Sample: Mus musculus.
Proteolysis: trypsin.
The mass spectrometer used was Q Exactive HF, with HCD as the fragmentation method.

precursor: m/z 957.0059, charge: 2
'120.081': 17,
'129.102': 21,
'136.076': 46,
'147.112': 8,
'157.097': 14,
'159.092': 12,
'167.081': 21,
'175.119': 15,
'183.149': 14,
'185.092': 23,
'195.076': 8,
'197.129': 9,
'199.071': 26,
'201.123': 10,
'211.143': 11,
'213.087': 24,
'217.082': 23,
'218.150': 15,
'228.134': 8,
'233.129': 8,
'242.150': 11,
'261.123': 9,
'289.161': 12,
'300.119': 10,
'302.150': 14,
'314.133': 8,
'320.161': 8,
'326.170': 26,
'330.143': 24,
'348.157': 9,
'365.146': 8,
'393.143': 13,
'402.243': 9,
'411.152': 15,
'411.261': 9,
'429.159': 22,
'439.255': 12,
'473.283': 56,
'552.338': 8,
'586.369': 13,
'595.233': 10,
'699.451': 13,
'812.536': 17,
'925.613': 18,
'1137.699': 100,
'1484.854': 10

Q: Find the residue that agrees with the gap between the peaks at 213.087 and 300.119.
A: Difference 87.032, in line with serine (S) (residue mass 87.032).

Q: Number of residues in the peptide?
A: 17 amino acid residues.

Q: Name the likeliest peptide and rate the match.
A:
#1 [-17.0265]-QTSEPSYPDILLIAINR, probability 99%

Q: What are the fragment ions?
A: 136.076 Y immonium, 175.119 y1+, 185.092 a2+, 195.076 b2-H2O+, 199.071 int. SE-H2O, 213.087 b2+, 217.082 int. SE, 228.134 int. IN, 233.129 int. YP-CO, 261.123 int. YP, 289.161 y2+, 300.119 b3+, 314.133 int. SEP, 326.170 int. PDI, 330.143 int. PSY-H2O, 348.157 int. PSY, 402.243 y3+, 411.152 b4-H2O+, 429.159 b4+, 439.255 int. PDIL, 473.283 y4+, 552.338 int. PDILL, 586.369 y5+, 595.233 b6-H2O+, 699.451 y6+, 812.536 y7+, 925.613 y8+, 1137.699 y10+, 1484.854 y13+

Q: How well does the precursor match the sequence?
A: Calculated m/z: 957.0044; error: +1.6 ppm.

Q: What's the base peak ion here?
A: For m/z 1137.699, the assignment is y10+: the last 10 residues (PDILLIAINR), charge 1+.

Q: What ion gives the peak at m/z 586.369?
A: The ion at m/z 586.369 is y5+, corresponding to the last 5 residues (IAINR), charge 1+.